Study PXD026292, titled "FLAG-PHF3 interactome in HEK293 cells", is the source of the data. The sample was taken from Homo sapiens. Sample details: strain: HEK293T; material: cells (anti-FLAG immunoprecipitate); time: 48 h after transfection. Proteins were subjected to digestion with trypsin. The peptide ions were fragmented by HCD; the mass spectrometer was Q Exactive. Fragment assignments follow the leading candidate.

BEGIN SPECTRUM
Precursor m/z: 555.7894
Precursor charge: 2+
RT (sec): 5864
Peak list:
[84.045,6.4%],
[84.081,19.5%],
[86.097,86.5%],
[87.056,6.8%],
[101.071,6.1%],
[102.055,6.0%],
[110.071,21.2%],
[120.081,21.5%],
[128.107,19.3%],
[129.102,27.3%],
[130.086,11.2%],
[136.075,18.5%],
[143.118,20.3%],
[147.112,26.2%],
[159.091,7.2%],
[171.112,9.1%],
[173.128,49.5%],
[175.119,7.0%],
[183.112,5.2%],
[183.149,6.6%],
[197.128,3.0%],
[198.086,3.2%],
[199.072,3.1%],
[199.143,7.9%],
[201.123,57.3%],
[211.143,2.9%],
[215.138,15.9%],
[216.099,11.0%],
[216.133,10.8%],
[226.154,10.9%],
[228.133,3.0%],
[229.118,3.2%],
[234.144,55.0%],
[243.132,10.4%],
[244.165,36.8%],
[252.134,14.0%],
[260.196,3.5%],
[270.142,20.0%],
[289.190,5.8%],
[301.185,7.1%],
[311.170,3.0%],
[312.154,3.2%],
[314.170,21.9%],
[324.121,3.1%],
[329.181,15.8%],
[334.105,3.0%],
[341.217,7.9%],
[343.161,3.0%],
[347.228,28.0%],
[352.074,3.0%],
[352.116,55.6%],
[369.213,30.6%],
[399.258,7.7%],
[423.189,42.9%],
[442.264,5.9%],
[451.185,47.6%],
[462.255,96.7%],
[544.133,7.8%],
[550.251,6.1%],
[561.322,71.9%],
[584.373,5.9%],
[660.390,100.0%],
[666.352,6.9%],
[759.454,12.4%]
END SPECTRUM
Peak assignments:
  84.081 immonium K-17
  86.097 immonium L/I
  129.102 y1-18
  130.086 y1-17
  147.112 y1
  173.128 a2
  183.112 b2-18
  199.143 int. VV
  201.123 b2
  216.133 y2-18
  229.118 int. DI
  234.144 y2
  314.170 int. VVD
  324.121 a3
  334.105 b3-18
  347.228 y3
  352.116 b3
  423.189 a4
  451.185 b4
  462.255 y4
  550.251 b5
  561.322 y5
  660.390 y6
  759.454 y7
Peptide matches:
1. VTC[Trioxidation]VVVDISK	probable
Mods: trioxidation on C3
Formula: C46H83N11O18S
Calculated monoisotopic mass: 1109.5638 Da
Mass error: +0.4 ppm
Explained intensity: 68%
Observed mass: 1109.564 Da